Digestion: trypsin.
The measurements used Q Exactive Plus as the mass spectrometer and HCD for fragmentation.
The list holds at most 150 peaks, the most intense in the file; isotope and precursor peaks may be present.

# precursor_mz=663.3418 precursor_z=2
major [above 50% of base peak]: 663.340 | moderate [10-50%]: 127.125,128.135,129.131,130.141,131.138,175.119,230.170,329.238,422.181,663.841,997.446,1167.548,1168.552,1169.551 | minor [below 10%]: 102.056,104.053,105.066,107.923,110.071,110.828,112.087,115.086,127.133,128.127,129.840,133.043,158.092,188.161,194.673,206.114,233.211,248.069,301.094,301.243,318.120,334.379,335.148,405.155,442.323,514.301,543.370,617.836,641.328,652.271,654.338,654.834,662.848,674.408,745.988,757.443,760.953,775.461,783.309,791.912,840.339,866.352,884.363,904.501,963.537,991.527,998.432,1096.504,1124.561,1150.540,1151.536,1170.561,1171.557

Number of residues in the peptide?
Residues: 9.

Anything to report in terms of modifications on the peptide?
Yes, it is modified: a TMT 6/10/11-plex tag on the N-terminus and carbamidomethylation on C8.

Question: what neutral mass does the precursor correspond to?
1324.669 Da, calculated as (m/z − 1.00728) × 2.

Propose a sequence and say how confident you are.
[+229.1629]-VLTMTESC[+57.0215]R [near certain]

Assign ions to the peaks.
102.06 -> Imm-E | 104.05 -> Imm-M | 112.09 -> Imm-R-NH3 | 127.13 -> tag reporter | 127.13 -> tag reporter | 128.13 -> tag reporter | 128.14 -> tag reporter | 129.13 -> tag reporter | 130.14 -> tag reporter | 131.14 -> tag reporter | 133.04 -> Imm-C(cam) | 158.09 -> y1-NH3 | 175.12 -> y1 | 230.17 -> tag ion | 248.07 -> internal SC[+57.0215] | 301.24 -> a1 | 318.12 -> y2-NH3 | 329.24 -> b1 | 335.15 -> y2 | 405.16 -> y3-NH3 | 422.18 -> y3 | 442.32 -> b2 | 543.37 -> b3 | 652.27 -> y5 | 654.34 -> parent-H2O^2+ | 654.83 -> parent-H2O^2+ isotope | 663.34 -> parent^2+ | 663.84 -> parent^2+ isotope | 674.41 -> b4 | 757.44 -> b5-H2O | 775.46 -> b5 | 783.31 -> y6 | 866.35 -> y7-H2O | 884.36 -> y7 | 904.50 -> b6 | 963.54 -> a7 | 991.53 -> b7 | 997.45 -> y8